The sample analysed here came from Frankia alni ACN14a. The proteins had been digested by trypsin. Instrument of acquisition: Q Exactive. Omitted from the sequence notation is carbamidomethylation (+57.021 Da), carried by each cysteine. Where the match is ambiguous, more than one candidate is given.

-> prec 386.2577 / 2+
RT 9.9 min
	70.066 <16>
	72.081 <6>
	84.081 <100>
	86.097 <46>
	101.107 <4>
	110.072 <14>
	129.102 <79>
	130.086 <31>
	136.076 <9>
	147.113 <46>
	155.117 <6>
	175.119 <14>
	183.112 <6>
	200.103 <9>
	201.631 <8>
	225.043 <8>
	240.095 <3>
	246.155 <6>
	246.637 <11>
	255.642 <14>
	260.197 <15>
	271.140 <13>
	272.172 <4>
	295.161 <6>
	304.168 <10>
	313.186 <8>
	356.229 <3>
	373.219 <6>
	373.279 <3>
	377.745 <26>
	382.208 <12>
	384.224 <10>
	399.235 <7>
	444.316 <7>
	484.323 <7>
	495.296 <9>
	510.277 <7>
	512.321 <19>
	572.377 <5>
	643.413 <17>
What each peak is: y1 +K at 147.11, y2 +I at 260.20, y3 +I at 373.28, y4 +A at 444.32, y5 +Q at 572.38, y6 +A at 643.41, b4 at 399.24, b5 +I at 512.32, y1-H2O at 129.10, y1-NH3 at 130.09, b2-NH3 at 183.11, b4-NH3 at 382.21, b5-NH3 at 495.30, a1 at 101.11, a5 at 484.32, precursor-NH3 2+ at 377.75, internal AQA at 271.14, internal QAI at 313.19, internal AQAI at 384.22, immonium K-NH3 at 84.08, immonium L/I at 86.10
Candidate: KAQAIIK (near certain)
PTMs: none | Molecular formula: C35H66N10O9 | Monoisotopic mass: 770.5014 Da | Explained intensity: 74% | Cleavages seen: 6 of 6 | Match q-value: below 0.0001 | Observed mass: 770.501 Da | Order not fixed by the main ion series: none